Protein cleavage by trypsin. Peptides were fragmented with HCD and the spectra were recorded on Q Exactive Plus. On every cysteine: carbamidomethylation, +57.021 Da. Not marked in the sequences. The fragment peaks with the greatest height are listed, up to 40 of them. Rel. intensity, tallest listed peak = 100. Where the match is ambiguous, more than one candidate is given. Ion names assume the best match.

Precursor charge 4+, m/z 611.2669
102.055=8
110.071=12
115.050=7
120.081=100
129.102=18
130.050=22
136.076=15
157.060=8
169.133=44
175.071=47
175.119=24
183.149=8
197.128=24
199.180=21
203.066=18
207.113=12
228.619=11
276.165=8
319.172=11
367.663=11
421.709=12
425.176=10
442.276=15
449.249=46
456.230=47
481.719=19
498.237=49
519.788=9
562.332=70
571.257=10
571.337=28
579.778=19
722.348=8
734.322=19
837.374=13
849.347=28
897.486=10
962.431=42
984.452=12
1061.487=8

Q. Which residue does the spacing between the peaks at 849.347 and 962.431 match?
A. The residue matching the gap of 113.084 is leucine or isoleucine (L/I), residue mass 113.084.

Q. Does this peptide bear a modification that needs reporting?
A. Yes. Present: phosphorylation on S9.

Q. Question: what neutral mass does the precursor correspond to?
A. Using (m/z − 1.00728) × 4, the mass is 2441.038 Da.

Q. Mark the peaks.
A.
175.119  y1 +R
319.172  y3 +GS
456.230  y4 +H
228.619  y4++
571.257  y5 +D
734.322  y6 +Y
367.663  y6++
849.347  y7 +D
425.176  y7++
962.431  y8 +L
481.719  y8++
579.778  y10++ +PV
203.066  b2 +DS
175.071  a2
169.133  internal PV-CO
197.128  internal PV
110.071  immonium H
120.081  immonium F
136.076  immonium Y

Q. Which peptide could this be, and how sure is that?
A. DSFDDRGPS(+79.97)LNPVLDYDHGSR
Certainty: fairly high, 95%
Other contenders: DS(+79.97)FDDRGPSLNPVLDYDHGSR (very low, 5%)
The doubt is over which residue is modified.

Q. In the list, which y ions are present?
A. y1, y3, y4, y5, y6, y7, y8 and y10.